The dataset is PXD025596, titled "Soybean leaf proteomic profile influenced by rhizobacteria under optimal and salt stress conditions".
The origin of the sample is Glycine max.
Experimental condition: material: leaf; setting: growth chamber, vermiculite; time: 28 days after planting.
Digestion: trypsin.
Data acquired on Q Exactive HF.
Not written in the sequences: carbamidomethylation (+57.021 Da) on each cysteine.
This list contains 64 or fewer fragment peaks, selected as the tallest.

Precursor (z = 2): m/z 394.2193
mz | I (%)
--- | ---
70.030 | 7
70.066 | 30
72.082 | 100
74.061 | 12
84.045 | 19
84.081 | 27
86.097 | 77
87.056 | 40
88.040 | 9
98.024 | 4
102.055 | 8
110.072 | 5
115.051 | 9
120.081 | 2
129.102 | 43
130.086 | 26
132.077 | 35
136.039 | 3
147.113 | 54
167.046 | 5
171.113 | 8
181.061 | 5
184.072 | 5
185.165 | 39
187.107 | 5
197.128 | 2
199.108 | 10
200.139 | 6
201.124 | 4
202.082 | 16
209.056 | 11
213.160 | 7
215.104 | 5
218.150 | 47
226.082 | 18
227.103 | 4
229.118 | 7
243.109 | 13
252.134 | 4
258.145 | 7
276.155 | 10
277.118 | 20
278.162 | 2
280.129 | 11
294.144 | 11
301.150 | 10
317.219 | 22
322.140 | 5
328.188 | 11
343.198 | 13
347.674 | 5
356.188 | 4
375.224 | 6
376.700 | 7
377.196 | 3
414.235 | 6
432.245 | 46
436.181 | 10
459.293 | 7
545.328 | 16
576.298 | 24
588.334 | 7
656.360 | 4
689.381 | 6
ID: NQIDVAK, very strong
Molecular formula: C33H58N10O12
Matched intensity: 62%
Backbone bonds with an ion: 5 of 6
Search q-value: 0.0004
Protein: NAD(P)-binding domain-containing protein (LOC100794855, C6THR8)
Species: Glycine max
Observed mass: 786.424 Da
Fragment annotation:
mz,ion
72.082,Imm-V
84.045,Imm-Q-NH3
84.081,Imm-K-NH3
86.097,Imm-L/I
87.056,a_1
88.040,Imm-D
129.102,y_1-H2O
130.086,y_1-NH3
147.113,y_1
171.113,int(VA)
187.107,int(DV-CO)
200.139,y_2-H2O
201.124,y_2-NH3
215.104,int(DV)
218.150,y_2
226.082,b_2-NH3
229.118,int(ID)
243.109,b_2
317.219,y_3
328.188,y_6-H2O^2
356.188,b_3
414.235,y_4-H2O
432.245,y_4
545.328,y_5
656.360,y_6-NH3